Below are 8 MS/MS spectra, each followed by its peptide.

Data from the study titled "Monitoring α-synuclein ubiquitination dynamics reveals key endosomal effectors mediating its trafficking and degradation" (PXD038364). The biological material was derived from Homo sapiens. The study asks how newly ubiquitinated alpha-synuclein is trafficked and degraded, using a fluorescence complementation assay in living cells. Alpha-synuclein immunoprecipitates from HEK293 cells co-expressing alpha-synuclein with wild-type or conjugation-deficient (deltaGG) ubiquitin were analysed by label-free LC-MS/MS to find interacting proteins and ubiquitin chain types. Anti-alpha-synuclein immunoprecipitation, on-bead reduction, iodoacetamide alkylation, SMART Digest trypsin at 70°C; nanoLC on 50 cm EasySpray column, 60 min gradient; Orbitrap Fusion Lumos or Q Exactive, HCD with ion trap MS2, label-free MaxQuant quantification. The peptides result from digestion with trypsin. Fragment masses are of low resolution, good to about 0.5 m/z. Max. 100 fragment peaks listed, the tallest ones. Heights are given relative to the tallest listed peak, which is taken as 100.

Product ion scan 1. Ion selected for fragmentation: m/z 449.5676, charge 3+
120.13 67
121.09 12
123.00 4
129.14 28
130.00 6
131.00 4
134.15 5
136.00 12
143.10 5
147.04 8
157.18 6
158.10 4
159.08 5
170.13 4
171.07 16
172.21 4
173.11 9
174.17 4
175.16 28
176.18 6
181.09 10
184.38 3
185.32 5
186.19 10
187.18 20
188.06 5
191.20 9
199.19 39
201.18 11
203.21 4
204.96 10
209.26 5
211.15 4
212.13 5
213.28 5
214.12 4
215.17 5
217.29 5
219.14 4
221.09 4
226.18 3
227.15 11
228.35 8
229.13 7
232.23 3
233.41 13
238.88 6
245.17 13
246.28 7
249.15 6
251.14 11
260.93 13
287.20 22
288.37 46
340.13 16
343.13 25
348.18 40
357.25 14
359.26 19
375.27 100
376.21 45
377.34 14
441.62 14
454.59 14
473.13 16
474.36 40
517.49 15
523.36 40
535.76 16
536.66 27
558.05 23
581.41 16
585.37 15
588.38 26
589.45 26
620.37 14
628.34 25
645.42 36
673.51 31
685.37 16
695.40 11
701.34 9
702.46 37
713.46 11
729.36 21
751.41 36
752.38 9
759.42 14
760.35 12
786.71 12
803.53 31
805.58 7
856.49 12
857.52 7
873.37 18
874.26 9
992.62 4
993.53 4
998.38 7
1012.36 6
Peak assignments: {"175.16": "y1", "288.37": "y2", "375.27": "y3", "474.36": "y4", "588.38": "y5", "645.42": "y6", "357.25": "b2", "702.46": "b5", "759.42": "b6", "873.37": "b7", "157.18": "y1-H2O", "628.34": "y6-NH3", "340.13": "b2-NH3", "120.13": "imm F", "874.26": "b7 isotope"}
Peptide call: KC[+125.0477]PFTGNVSIR - 90%

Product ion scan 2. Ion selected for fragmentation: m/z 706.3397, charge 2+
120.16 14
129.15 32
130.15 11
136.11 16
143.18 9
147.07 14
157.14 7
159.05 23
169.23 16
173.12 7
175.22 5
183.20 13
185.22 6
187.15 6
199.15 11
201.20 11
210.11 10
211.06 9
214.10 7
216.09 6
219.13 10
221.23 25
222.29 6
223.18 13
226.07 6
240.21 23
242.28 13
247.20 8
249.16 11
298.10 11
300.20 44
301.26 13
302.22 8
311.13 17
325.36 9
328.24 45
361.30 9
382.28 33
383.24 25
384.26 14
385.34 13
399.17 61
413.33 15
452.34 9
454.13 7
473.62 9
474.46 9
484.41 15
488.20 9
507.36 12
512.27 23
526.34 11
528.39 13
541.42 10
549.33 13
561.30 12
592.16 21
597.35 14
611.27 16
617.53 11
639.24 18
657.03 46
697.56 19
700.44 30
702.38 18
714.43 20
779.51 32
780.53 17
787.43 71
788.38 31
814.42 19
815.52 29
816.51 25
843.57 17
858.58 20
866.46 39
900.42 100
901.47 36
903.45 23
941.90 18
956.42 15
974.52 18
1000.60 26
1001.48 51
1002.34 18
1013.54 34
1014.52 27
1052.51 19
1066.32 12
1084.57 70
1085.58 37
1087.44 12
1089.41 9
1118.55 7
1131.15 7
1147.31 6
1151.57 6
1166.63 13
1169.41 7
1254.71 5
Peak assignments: {"147.07": "y1", "700.44": "y5", "787.43": "y6", "900.42": "y7", "1013.54": "y8", "507.36": "y8++", "1084.57": "y9", "657.03": "y10++", "328.24": "b2", "399.17": "b3", "512.27": "b4", "129.15": "y1-H2O", "454.13": "y4-H2O", "300.20": "a2", "597.35": "a5", "697.56": "precursor-H2O++", "788.38": "y6 isotope", "901.47": "y7 isotope", "1014.52": "y8 isotope", "1085.58": "y9 isotope"}
Peptide call: VC[+125.0477]ALLSC[+125.0477]TSHK - 90%

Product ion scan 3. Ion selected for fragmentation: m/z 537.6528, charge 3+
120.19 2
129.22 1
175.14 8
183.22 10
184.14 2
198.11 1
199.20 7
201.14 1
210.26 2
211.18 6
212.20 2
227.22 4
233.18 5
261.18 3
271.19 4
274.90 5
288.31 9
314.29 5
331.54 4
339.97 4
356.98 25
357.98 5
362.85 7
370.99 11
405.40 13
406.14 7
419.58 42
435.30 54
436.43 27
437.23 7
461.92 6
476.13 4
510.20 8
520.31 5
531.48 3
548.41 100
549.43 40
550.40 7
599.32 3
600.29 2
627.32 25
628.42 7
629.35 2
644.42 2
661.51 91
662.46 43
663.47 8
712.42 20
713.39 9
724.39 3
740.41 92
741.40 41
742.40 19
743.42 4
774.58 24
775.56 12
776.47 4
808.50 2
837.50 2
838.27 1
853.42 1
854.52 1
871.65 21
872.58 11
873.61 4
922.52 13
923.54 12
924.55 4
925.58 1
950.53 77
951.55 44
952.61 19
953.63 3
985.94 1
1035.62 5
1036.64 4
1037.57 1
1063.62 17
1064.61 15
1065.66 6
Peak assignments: {"175.14": "y1", "288.31": "y2", "435.30": "y3", "548.41": "y4", "274.90": "y4++", "661.51": "y5", "774.58": "y6", "871.65": "y7", "627.32": "b4", "314.29": "b4++", "740.41": "b5", "370.99": "b5++", "837.50": "b6", "419.58": "b6++", "950.53": "b7", "1063.62": "b8", "271.19": "y2-NH3", "644.42": "y5-NH3", "599.32": "a4", "712.42": "a5", "120.19": "imm F", "549.43": "y4 isotope", "628.42": "b4 isotope", "741.40": "b5 isotope", "775.56": "y6 isotope", "872.58": "y7 isotope", "951.55": "b7 isotope"}
Peptide call: LREC[+125.0477]LPLIIFLR - 90%

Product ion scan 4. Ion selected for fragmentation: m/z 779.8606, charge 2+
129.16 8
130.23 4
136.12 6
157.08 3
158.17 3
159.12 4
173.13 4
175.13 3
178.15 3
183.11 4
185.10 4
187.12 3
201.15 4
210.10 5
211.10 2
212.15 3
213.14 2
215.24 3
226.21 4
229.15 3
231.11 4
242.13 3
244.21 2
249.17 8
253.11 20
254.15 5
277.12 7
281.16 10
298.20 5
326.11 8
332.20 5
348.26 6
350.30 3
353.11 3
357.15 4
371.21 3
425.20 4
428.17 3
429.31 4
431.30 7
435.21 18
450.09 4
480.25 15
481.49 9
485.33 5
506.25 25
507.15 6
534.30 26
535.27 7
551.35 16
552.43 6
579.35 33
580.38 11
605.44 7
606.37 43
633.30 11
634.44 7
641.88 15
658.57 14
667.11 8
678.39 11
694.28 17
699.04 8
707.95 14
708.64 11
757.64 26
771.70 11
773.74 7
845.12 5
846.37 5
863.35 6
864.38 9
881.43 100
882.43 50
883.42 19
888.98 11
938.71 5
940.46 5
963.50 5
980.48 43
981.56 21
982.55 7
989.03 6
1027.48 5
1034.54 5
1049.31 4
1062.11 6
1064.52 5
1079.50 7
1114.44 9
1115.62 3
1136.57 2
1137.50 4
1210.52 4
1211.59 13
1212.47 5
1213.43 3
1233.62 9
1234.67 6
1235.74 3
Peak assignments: {"348.26": "y3", "485.33": "y4", "881.43": "y7", "980.48": "y8", "1079.50": "y9", "1136.57": "y10", "1233.62": "y11", "326.11": "b2", "480.25": "b4", "579.35": "b5", "678.39": "b6", "1211.59": "b10", "606.37": "b10++", "129.16": "y1-H2O", "863.35": "y7-H2O", "864.38": "y7-NH3", "963.50": "y8-NH3", "201.15": "a1", "298.20": "a2", "551.35": "a5", "580.38": "b5 isotope", "882.43": "y7 isotope", "981.56": "y8 isotope", "1212.47": "b10 isotope", "1234.67": "y11 isotope"}
Peptide call: C[+125.0477]PPGVVPAC[+125.0477]HNSK - 90%

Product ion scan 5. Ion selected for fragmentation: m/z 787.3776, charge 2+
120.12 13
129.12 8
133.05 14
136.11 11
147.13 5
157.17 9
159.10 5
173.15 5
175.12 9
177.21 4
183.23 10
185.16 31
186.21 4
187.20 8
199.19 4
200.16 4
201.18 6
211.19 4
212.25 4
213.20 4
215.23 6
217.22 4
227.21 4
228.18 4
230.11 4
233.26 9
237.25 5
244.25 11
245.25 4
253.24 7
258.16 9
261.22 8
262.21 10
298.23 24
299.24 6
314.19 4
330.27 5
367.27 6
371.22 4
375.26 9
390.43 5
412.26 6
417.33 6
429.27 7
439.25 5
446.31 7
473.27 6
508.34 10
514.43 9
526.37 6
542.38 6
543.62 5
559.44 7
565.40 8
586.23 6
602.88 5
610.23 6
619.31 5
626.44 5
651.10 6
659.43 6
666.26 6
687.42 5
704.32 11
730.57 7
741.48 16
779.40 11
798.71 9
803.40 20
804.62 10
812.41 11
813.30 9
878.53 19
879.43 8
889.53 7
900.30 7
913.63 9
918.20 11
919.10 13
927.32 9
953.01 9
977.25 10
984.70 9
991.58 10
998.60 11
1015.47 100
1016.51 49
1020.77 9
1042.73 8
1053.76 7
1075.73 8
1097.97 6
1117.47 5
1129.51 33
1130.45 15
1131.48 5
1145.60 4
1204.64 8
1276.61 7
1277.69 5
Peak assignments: {"175.12": "y1", "704.32": "y4", "803.40": "y5", "1015.47": "y7", "508.34": "y7++", "1129.51": "y8", "565.40": "y8++", "1276.61": "y9", "185.16": "b2", "298.23": "b3", "559.44": "b5", "542.38": "b5-NH3", "417.33": "a4", "157.17": "a2 or y1-H2O", "120.12": "imm F", "159.10": "imm W", "1016.51": "y7 isotope", "1130.45": "y8 isotope", "1277.69": "y9 isotope"}
Peptide call: LALFNPDVC[+125.0477]WDR - 90%

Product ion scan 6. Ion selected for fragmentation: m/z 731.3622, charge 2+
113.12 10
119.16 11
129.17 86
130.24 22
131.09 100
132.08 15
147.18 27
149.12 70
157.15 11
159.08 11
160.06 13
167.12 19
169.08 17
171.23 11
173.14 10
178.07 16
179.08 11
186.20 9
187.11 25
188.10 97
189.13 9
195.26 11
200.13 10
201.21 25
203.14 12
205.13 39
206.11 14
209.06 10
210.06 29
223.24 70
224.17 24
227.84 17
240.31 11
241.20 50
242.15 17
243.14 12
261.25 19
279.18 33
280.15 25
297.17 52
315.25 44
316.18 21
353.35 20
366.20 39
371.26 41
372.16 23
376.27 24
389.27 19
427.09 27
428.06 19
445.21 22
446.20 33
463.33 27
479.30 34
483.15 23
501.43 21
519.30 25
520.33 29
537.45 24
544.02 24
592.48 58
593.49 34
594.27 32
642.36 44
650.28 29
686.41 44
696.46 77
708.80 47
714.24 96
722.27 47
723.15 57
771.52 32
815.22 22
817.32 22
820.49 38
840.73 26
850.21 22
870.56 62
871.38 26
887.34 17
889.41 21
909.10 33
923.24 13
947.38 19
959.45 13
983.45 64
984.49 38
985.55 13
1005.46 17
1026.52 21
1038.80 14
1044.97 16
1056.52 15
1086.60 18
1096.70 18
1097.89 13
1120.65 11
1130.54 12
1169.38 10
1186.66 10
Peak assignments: {"147.18": "y1", "376.27": "y3", "642.36": "y5", "771.52": "y6", "870.56": "y7", "983.45": "y8", "1096.70": "y9", "366.20": "b2", "479.30": "b3", "592.48": "b4", "820.49": "b6", "1086.60": "b8", "129.17": "y1-H2O", "201.21": "a1", "722.27": "precursor-H2O++", "871.38": "y7 isotope", "984.49": "y8 isotope", "1097.89": "y9 isotope"}
Peptide call: C[+125.0477]HLLVEHETQK - 90%

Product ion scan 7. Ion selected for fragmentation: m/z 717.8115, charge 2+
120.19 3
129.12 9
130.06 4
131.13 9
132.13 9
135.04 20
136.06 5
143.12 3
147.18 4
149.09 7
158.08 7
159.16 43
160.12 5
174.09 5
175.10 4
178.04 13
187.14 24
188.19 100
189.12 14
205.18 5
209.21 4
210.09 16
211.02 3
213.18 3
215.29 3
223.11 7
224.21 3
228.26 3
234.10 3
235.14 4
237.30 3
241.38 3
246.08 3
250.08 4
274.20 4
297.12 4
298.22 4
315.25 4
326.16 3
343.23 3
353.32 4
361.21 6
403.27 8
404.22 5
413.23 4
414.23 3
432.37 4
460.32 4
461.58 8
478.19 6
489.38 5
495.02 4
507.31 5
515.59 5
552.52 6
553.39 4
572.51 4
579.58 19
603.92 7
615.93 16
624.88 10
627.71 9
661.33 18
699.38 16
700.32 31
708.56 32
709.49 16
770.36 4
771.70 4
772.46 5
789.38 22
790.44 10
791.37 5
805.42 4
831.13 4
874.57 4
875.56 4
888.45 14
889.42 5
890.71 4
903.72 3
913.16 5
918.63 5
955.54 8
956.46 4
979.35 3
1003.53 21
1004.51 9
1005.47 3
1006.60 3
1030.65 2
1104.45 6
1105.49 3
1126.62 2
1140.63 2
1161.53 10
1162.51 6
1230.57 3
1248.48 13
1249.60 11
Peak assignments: {"403.27": "y2", "661.33": "y4", "789.38": "y5", "888.45": "y6", "1003.53": "y7", "1104.45": "y8", "1161.53": "y9", "1248.48": "y10", "624.88": "y10++", "187.14": "b2", "274.20": "b3", "432.37": "b5", "1230.57": "y10-H2O", "615.93": "y10-H2O++", "159.16": "a2", "708.56": "precursor-H2O++", "790.44": "y5 isotope", "889.42": "y6 isotope", "1004.51": "y7 isotope", "1105.49": "y8 isotope", "1162.51": "y9 isotope", "1249.60": "y10 isotope"}
Peptide call: SVSGTDVQEEC[+125.0477]R - 90%

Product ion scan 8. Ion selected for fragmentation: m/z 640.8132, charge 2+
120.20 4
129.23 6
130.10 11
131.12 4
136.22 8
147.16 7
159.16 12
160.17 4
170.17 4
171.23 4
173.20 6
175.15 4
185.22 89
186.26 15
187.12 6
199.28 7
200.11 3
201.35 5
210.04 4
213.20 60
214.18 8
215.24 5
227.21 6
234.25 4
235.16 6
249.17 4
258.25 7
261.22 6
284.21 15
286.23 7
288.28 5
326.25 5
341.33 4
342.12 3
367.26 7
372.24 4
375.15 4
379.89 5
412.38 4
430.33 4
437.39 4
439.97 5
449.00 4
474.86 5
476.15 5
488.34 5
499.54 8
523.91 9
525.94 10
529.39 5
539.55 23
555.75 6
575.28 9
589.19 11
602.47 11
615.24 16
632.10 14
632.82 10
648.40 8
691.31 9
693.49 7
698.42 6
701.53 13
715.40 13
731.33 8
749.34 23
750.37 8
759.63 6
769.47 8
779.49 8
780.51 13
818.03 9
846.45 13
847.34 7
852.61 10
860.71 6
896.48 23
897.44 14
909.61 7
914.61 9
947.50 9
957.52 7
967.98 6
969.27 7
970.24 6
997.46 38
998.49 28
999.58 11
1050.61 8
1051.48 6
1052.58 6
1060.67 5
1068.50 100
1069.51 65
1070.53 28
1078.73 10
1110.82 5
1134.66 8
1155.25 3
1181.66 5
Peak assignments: {"147.16": "y1", "749.34": "y6", "375.15": "y6++", "896.48": "y7", "997.46": "y8", "1068.50": "y9", "1181.66": "y10", "213.20": "b2", "284.21": "b3", "1134.66": "b10", "130.10": "y1-NH3", "258.25": "y2-H2O", "731.33": "y6-H2O", "525.94": "y9-H2O++", "367.26": "b4-H2O", "185.22": "a2", "632.10": "precursor-H2O++", "120.20": "imm F", "750.37": "y6 isotope", "897.44": "y7 isotope", "998.49": "y8 isotope", "1069.51": "y9 isotope"}
Peptide call: VIATFTC[+125.0477]SGEK - 90%